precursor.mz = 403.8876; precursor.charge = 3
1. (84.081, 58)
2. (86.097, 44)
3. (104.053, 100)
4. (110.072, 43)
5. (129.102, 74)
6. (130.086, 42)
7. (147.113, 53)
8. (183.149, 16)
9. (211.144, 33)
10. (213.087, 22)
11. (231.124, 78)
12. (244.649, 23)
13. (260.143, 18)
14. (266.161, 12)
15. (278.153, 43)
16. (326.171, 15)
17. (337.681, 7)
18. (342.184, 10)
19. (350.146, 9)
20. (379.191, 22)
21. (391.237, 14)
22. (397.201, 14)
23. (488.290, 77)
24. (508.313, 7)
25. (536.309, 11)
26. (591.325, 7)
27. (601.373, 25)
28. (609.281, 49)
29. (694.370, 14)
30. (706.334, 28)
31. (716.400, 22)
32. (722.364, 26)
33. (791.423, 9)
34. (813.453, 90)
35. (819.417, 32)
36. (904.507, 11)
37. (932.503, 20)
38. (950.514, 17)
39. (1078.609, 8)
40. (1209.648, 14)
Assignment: MKHPDLPLMK (99%)
PTMs: none
Molecular formula: C54H92N14O13S2
Theoretical neutral mass: 1208.6410 Da
Precursor mass error: -0.0 ppm
Share of listed intensity explained: 90%
Backbone bonds with an ion: 9 of 9
Precursor neutral mass: 1208.641 Da
Assigned peaks: 84.081 = immonium K-NH3, 86.097 = immonium L/I, 104.053 = immonium M, 110.072 = immonium H, 129.102 = y1-H2O, 130.086 = y1-NH3, 147.113 = y1, 183.149 = int. LP-CO, 211.144 = int. LP, 213.087 = int. PD, 244.649 = y4²⁺, 260.143 = b2, 266.161 = int. KH, 278.153 = y2, 326.171 = int. PDL, 342.184 = int. PLM, 350.146 = int. HPD, 379.191 = b3-H2O, 391.237 = y3, 397.201 = b3, 488.290 = y4, 536.309 = int. PDLPL, 601.373 = y5, 609.281 = b5, 694.370 = a6, 716.400 = y6, 722.364 = b6, 791.423 = a7, 813.453 = y7, 819.417 = b7, 904.507 = a8, 932.503 = b8, 950.514 = y8, 1078.609 = y9, 1209.648 = parent

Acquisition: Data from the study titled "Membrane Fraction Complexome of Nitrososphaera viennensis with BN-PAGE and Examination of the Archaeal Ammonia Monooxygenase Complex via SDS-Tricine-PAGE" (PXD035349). Species sampled: Nitrososphaera viennensis EN76. Sample conditions: strain: EN76; material: membrane fraction; medium: freshwater medium with ammonium chloride and pyruvate; setting: continuous bioreactor culture; extract: n-dodecyl-beta-D-maltoside solubilised membrane proteins, gel bands. Proteolytic enzyme: trypsin. The instrument in this experiment was Q Exactive HF. Fragments with a clear isotope pattern were recalculated as singly charged ions.